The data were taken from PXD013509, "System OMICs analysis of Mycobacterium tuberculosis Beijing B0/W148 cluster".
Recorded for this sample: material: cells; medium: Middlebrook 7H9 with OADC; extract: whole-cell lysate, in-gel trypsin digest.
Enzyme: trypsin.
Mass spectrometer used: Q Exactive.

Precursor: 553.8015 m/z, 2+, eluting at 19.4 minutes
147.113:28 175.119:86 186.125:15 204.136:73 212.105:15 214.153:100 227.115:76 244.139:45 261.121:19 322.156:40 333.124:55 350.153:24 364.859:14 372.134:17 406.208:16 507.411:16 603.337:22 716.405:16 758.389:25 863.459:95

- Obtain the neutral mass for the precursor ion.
  The value is 1105.588 Da, the product of (m/z − 1.00728) and 2.

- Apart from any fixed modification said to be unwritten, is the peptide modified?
  Nope.

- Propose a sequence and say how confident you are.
  SRPYLVSER
Confidence: 0.99

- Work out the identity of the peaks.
  175.119 → y1+
863.459 → y7+
244.139 → b2+
716.405 → b6+
227.115 → b2-NH3+
261.121 → internal PY

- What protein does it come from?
  Arylsulfatase atsA (atsA, A0A654ZZC6), residues 591 to 599 (shared; other genes: 2).

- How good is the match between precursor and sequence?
  Error +0.4 ppm vs. calculated m/z 553.8013.

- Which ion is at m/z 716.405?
  Peak m/z 716.405 -> b6+: the first 6 residues (SRPYLV), charge 1+.

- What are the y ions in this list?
  y1 and y7.